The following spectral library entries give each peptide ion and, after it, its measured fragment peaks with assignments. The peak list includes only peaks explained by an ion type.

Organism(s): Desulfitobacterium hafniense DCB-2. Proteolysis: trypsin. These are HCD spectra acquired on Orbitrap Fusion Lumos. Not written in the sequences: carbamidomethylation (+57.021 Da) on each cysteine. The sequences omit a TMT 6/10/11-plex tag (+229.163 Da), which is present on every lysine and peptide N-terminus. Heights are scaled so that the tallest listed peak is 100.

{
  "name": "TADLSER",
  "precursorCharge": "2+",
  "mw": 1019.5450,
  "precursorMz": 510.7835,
  "peak_list": {"102.056": [15.3, "Imm-E"],"112.088": [4.3, "Imm-R-NH3"],"158.094": [14.7, "y1-NH3+"],"175.121": [62.4, "y1+"],"230.172": [84.1, "whole tag"],"287.138": [6.6, "y2-NH3+"],"303.226": [5.5, "a1+"],"304.164": [4.6, "y2+"],"331.221": [19.1, "b1+"],"374.171": [8.2, "y3-NH3+"],"391.197": [5.0, "y3+"],"402.259": [8.8, "b2+"],"486.271": [4.4, "y4-H2O+"],"487.254": [3.2, "y4-NH3+"],"501.779": [7.2, "precursor-H2O++"],"504.282": [74.0, "y4+"],"517.287": [100.0, "b3+"],"602.376": [4.1, "a4+"],"619.310": [5.5, "y5+"],"630.372": [65.7, "b4+"],"689.409": [5.5, "a5+"],"690.347": [11.8, "y6+"],"699.394": [12.4, "b5-H2O+"],"717.404": [22.9, "b5+"],"818.453": [7.5, "a6+"],"846.447": [9.2, "b6+"]}
}
ID confidence: high, 99%

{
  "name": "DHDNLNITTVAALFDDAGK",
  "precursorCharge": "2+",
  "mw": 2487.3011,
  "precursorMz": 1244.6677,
  "peak_list": {"110.072": [7.5, "Imm-H"],"200.141": [2.8, "int(NL-CO)"],"228.136": [6.1, "int(NL)"],"230.172": [89.4, "whole tag"],"253.095": [9.6, "int(HD)"],"345.200": [68.5, "b1+"],"367.139": [7.6, "int(HDN)"],"376.279": [28.8, "y1+"],"378.132": [2.7, "int(FDD)"],"433.301": [38.2, "y2+"],"454.265": [22.5, "a2+"],"480.224": [2.9, "int(HDNL)"],"482.260": [24.8, "b2+"],"504.338": [82.1, "y3+"],"579.277": [6.8, "b3-H2O+"],"597.288": [100.0, "b3+"],"619.366": [43.4, "y4+"],"683.336": [13.4, "a4+"],"693.320": [3.8, "b4-H2O+"],"694.306": [4.4, "b4-NH3+"],"711.331": [62.8, "b4+"],"734.393": [20.7, "y5+"],"796.420": [33.6, "a5+"],"806.407": [2.7, "b5-H2O+"],"824.416": [31.5, "b5+"],"881.462": [27.0, "y6+"],"910.464": [12.8, "a6+"],"920.447": [6.0, "b6-H2O+"],"921.435": [9.9, "b6-NH3+"],"938.459": [79.1, "b6+"],"994.546": [16.5, "y7+"],"1023.548": [15.1, "a7+"],"1033.531": [3.0, "b7-H2O+"],"1034.528": [3.2, "b7-H2O+ iso1"],"1051.544": [24.7, "b7+"],"1065.585": [18.9, "y8+"],"1134.581": [11.8, "b8-H2O+"],"1136.620": [20.7, "y9+"],"1137.624": [25.2, "y9+ iso1"],"1152.590": [8.7, "b8+"],"1235.625": [6.5, "b9-H2O+"],"1235.699": [5.8, "y10+"],"1236.634": [7.9, "b9-H2O+ iso1"],"1253.640": [5.6, "b9+"],"1254.639": [6.3, "b9+ iso1"],"1324.710": [3.6, "a10+"],"1334.699": [7.6, "b10-H2O+"],"1335.699": [7.8, "b10-H2O+ iso1"],"1336.730": [8.0, "y11+"],"1337.742": [9.2, "y11+ iso1"],"1352.710": [6.6, "b10+"],"1406.727": [3.4, "b11-NH3+"],"1423.746": [7.5, "b11+"],"1437.785": [7.0, "y12+"],"1438.787": [11.1, "y12+ iso1"],"1494.785": [3.9, "b12+"],"1495.789": [5.6, "b12+ iso1"],"1550.874": [2.9, "y13+"],"1551.872": [4.0, "y13+ iso1"]}
}
ID confidence: high, 99%